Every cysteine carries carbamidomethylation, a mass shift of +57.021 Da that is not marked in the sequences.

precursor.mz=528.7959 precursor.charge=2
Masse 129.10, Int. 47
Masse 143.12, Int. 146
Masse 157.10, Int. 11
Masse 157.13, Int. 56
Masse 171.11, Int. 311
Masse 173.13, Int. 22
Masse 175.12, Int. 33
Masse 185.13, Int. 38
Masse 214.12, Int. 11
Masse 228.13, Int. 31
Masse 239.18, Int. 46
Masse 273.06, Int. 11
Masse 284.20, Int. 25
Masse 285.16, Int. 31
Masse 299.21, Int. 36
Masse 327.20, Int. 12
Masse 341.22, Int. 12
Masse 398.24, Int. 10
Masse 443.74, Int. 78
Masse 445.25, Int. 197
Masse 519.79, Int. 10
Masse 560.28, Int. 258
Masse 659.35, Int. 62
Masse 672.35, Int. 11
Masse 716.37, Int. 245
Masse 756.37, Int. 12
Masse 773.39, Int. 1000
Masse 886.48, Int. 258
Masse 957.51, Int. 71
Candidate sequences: {"VAIGGVDGNVR": "very high"}
Modified residues: none
Calculated mass: 1055.5724 Da
Mass error: +4.6 ppm
Explained intensity: 95%
Bonds covered: 8 of 10
Protein match: WD repeat-containing protein 1 (WDR1, O75083)
Location: 460-470
Order not shown by the fragments: G8-V10
Interpreted peaks:
- y1, 175.12
- y4, 445.25
- y5, 560.28
- y6, 659.35
- y7, 716.37
- y8, 773.39
- y9, 886.48
- y9++, 443.74
- y10, 957.51
- b2, 171.11
- b3, 284.20
- b4, 341.22
- b5, 398.24
- y8-NH3, 756.37
- a2, 143.12
- precursor-H2O++, 519.79
- GV-CO internal, 129.10
- GV internal, 157.10
- AI-CO internal, 157.13
- AI internal, 185.13
- NV internal, 214.12
- IGG internal, 228.13
- IGGV internal, 327.20

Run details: The sample is from Homo sapiens. Fragmentation method: HCD.